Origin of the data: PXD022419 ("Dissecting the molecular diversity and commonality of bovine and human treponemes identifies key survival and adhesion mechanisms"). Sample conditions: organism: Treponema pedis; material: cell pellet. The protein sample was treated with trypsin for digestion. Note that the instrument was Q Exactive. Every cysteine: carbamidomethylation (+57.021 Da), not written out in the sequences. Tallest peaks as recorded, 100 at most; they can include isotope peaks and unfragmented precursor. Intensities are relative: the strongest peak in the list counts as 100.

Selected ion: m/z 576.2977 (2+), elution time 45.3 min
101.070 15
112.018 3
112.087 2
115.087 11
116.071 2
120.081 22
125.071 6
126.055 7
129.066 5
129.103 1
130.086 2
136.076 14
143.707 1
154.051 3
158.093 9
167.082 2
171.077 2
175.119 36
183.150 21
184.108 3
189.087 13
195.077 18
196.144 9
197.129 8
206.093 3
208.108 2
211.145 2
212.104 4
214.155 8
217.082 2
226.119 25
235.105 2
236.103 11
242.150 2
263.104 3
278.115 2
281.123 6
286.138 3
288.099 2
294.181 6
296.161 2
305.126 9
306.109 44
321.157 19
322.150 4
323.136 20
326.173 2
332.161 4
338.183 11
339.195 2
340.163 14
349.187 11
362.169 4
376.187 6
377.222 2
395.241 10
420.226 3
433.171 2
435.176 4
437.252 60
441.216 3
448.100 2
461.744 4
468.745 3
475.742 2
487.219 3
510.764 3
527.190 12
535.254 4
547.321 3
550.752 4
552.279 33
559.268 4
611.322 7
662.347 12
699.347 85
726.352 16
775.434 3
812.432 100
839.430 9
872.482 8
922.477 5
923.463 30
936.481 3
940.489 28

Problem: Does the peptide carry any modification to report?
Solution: No.

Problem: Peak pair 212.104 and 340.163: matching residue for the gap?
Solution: Between the peaks lies a gap of 128.059, matching glutamine (Q), for which the residue mass is 128.059.

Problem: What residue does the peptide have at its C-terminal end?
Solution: R, arginine.

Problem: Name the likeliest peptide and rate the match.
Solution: NPQIFDVYR (near certain, 99%)

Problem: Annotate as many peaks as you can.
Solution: 812.432 is y6+; 699.347 is y5+; 437.252 is y3+; 175.119 is y1+; 552.279 is y4+; 923.463 is y7-NH3+; 940.489 is y7+; 226.119 is internal-PQ; 120.081 is imm(F); 323.136 is b3-NH3+; 321.157 is y2-NH3+; 195.077 is b2-NH3+; 101.070 is imm(Q); 340.163 is b3+; 136.076 is imm(Y); 338.183 is y2+; 158.093 is y1-NH3+; 214.155 is internal-QI-CO; 376.187 is internal-IFD; 922.477 is y7-H2O+; 322.150 is b3-H2O+; 461.744 is y7-H2O++; 362.169 is internal-FDV; 535.254 is y4-NH3+; 212.104 is b2+; 184.108 is a2+; 263.104 is internal-FD; 510.764 is y8-NH3++; 420.226 is y3-NH3+; 242.150 is internal-QI; 112.087 is imm(R-NH3)
Further peaks fit a co-eluting peptide: SEPIDGLM(+15.99)FK, 2+, precursor 576.78. Ions: 217.082 is b2+; 294.181 is y2+; 441.216 is y3+; 611.322 is y5+; 726.352 is y6+; 839.430 is y7+